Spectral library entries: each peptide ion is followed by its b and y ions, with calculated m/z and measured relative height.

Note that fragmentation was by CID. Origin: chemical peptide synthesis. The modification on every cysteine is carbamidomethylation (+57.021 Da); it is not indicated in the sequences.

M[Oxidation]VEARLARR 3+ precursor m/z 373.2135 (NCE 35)
166.114 <1.5> = y2 2+
175.119 <22.4> = y1
247.111 <7.8> = b2
258.174 <2.9> = y4 2+
302.150 <2.8> = b5 2+
331.220 <7.0> = y2
336.225 <1.6> = y5 2+
371.743 <0.4> = y6 2+
376.154 <1.3> = b3
394.210 <1.1> = b7 2+
402.257 <5.3> = y3
436.265 <100.0> = y7 2+
472.261 <27.1> = b8 2+
485.799 <28.5> = y8 2+
515.341 <3.2> = y4
603.292 <1.4> = b5
671.442 <0.1> = y5
716.376 <0.8> = b6
742.479 <0.2> = y6
787.413 <0.5> = b7

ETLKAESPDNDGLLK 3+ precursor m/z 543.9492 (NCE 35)
187.144 <0.1> = y3 2+
215.655 <0.1> = y4 2+
231.098 <0.9> = b2
260.197 <3.5> = y2
272.160 <0.2> = b5 2+
330.190 <2.6> = y6 2+
373.281 <0.7> = y3
380.198 <0.3> = b7 2+
387.703 <1.0> = y7 2+
430.302 <4.8> = y4
436.230 <100.0> = y8 2+
472.277 <0.2> = b4
479.746 <81.8> = y9 2+
486.238 <1.1> = b9 2+
545.329 <0.2> = y5
579.786 <14.1> = y11 2+
600.773 <0.1> = b11 2+
629.283 <0.4> = b12 2+
643.833 <7.8> = y12 2+
659.372 <11.4> = y6
672.356 <0.7> = b6
685.825 <0.3> = b13 2+
742.367 <17.6> = b14 2+
759.388 <4.1> = b7
774.399 <7.6> = y7
871.452 <17.3> = y8
958.484 <2.1> = y9
971.468 <0.2> = b9

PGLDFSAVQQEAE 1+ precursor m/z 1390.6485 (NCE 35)
476.199 <2.7> = y4
530.261 <15.0> = b5
604.257 <4.5> = y5
617.293 <9.7> = b6
688.330 <22.0> = b7
703.326 <3.1> = y6
774.363 <4.7> = y7
787.398 <68.8> = b8
861.395 <16.4> = y8
915.457 <60.7> = b9
1008.463 <26.0> = y9
1043.516 <51.9> = b10
1123.490 <4.1> = y10
1172.558 <99.6> = b11
1236.574 <3.4> = y11
1243.595 <100.0> = b12
1293.596 <3.5> = y12

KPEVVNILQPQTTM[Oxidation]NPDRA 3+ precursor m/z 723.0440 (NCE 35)
226.155 <0.9> = b2
246.156 <2.0> = y2
277.171 <0.2> = b5 2+
334.192 <0.8> = b6 2+
355.198 <1.6> = b3
360.161 <1.3> = y6 2+
361.183 <0.3> = y3
390.734 <4.0> = b7 2+
410.685 <2.4> = y7 2+
447.276 <9.4> = b8 2+
454.266 <3.0> = b4
458.236 <8.6> = y4
461.208 <2.6> = y8 2+
511.306 <12.0> = b9 2+
525.238 <3.3> = y9 2+
553.334 <2.9> = b5
559.832 <3.5> = b10 2+
572.279 <7.7> = y5
573.764 <100.0> = y10 2+
623.861 <5.6> = b11 2+
637.793 <7.0> = y11 2+
667.377 <7.7> = b6
674.385 <4.6> = b12 2+
694.335 <11.6> = y12 2+
724.909 <0.6> = b13 2+
750.877 <1.3> = y13 2+
780.461 <18.0> = b7
798.427 <3.9> = b14 2+
807.899 <0.2> = y14 2+
820.362 <5.2> = y7
855.448 <15.5> = b15 2+
857.433 <2.6> = y15 2+
893.545 <13.5> = b8
906.967 <0.3> = y16 2+
921.409 <6.5> = y8
961.488 <5.6> = b17 2+
971.489 <0.6> = y17 2+
1020.015 <12.3> = y18 2+
1021.604 <46.1> = b9
1039.539 <2.1> = b18 2+
1049.468 <2.2> = y9
1118.657 <0.5> = b10
1146.521 <37.5> = y10
1246.715 <0.3> = b11
1274.579 <2.8> = y11
1347.763 <11.7> = b12
1387.663 <0.3> = y12